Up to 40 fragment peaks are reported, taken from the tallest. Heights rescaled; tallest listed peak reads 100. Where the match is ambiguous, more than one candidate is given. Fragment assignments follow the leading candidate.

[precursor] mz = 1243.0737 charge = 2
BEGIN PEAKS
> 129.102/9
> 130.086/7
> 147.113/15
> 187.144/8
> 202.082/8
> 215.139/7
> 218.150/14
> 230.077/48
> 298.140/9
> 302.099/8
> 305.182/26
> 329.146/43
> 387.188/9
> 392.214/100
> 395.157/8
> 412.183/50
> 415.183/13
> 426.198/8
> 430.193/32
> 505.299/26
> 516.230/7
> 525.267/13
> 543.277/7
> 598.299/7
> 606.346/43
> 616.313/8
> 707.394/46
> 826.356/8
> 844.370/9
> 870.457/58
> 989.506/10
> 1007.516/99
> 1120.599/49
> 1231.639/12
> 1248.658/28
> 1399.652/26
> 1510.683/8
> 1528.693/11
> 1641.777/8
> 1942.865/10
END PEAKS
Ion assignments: 147.113 = y1, 218.150 = y2, 305.182 = y3, 392.214 = y4, 505.299 = y5, 606.346 = y6, 707.394 = y7, 870.457 = y8, 1007.516 = y9, 1120.599 = y10, 1248.658 = y11, 1399.652 = y12, 1528.693 = y13, 1641.777 = y14, 1942.865 = y17, 230.077 = b2, 329.146 = b3, 430.193 = b4, 543.277 = b5, 844.370 = b8, 129.102 = y1-H2O, 130.086 = y1-NH3, 989.506 = y9-H2O, 1231.639 = y11-NH3, 1510.683 = y13-H2O, 412.183 = b4-H2O, 525.267 = b5-H2O, 826.356 = b8-H2O, 202.082 = a2, 187.144 = int(TL-CO), 215.139 = int(TL), 302.099 = int(GDE), 387.188 = int(TLGD), 415.183 = int(LGDE)
Likeliest peptide: NDVTLGDEIEC(+47.98)QIHYTTISSAK, 90%
PTMs: trioxidation on C11; Molecular formula: C103H165N27O42S; Calculated mass: 2484.1326 Da; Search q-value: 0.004; Measured neutral mass: 2484.133 Da; Residues the ladder does not order: N1-D2, G6-E8

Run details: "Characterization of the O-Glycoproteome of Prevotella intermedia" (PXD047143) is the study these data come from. The sample derives from Prevotella intermedia ATCC 25611 = DSM 20706. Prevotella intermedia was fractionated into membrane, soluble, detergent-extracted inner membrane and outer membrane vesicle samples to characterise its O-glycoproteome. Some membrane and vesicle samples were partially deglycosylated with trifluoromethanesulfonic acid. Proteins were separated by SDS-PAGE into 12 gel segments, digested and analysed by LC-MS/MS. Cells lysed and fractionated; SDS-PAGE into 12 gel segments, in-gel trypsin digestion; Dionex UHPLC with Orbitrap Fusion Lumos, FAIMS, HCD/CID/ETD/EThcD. Recorded for this sample: strain: ATCC 25611. The protease used was trypsin. For these measurements the instrument was Orbitrap Fusion Lumos.